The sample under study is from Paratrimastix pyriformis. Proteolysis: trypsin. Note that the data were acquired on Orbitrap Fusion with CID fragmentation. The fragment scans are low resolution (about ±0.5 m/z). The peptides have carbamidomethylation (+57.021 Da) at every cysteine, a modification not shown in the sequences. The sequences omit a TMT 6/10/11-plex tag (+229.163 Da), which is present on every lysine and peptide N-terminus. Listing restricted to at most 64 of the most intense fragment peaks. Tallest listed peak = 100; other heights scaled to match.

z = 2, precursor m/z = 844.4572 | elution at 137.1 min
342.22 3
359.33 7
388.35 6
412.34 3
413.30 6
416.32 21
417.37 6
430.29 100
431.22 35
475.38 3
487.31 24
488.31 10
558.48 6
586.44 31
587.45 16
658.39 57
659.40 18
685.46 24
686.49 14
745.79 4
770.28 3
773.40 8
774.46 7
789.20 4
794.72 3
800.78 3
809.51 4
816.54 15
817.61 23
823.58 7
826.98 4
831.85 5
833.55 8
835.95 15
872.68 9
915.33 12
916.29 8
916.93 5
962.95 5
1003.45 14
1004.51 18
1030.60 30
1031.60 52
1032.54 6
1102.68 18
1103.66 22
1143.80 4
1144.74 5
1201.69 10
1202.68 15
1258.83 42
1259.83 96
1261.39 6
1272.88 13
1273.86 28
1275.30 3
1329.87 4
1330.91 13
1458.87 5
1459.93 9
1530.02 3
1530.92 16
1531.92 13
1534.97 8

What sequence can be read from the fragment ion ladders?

The precursor ion at m/z 844.4572 carries charge 2+, so its neutral mass is 1686.900 Da.

y ladder (C-terminus first), start = water + proton (19.018):
y ion 359.33: +340.31 = a gap, not read here
y ion 430.29: +70.96 = A
y ion 658.39: +228.10 = tentatively D + L/I, or E + V, or M + P, or N + N, order unknown
y ion 773.40: +115.01 = D
y ion 872.68: +99.28 = V
y ion 1003.45: +130.77 = M
y ion 1102.68: +99.23 = V
y ion 1201.69: +99.01 = V
y ion 1272.88: +71.19 = A
From the final y ion to the full peptide (MH+): 415.03 = W with the terminal +229.16

From the N-terminus, the b series, with one proton (1.007) as its origin:
b1 416.32: +415.31 = W with the terminal +229.16
b2 487.31: +70.99 = A
b3 586.44: +99.13 = V
b4 685.46: +99.02 = V
b5 816.54: +131.08 = M
b7 1030.60: +214.06 = tentatively D + V, or L/I + T, order unknown
b8 1143.80: +113.20 = L/I
b9 1258.83: +115.03 = D
b10 1329.87: +71.04 = A
Remaining mass between the last b ion and MH+ - H2O: 340.03 = a gap, not read here

Combined: WAVVMVDLDA[340.31]. These steps give only the mass of each gap. L = Leu or Ile.

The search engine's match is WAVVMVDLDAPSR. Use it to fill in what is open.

Gap 340.31 -> PSR (340.186)
Its calculated mass is 1686.897 Da, and the precursor gives 1686.900.

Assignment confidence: 99%
Peak labels: {"342.22": "y(3)-NH3", "359.33": "y(3)", "388.35": "a(1)", "412.34": "y(4)-H2O", "413.30": "y(4)-NH3", "416.32": "b(1)", "417.37": "b(1) M+1", "430.29": "y(4)", "431.22": "y(4) M+1", "487.31": "b(2)", "488.31": "b(2) M+1", "558.48": "a(3)", "586.44": "b(3)", "658.39": "y(6)", "659.40": "y(6) M+1", "685.46": "b(4)", "686.49": "b(4) M+1", "773.40": "y(7)", "816.54": "b(5)", "872.68": "y(8)", "1003.45": "y(9)", "1030.60": "b(7)", "1102.68": "y(10)", "1143.80": "b(8)", "1201.69": "y(11)", "1258.83": "b(9)", "1272.88": "y(12)", "1329.87": "b(10)"}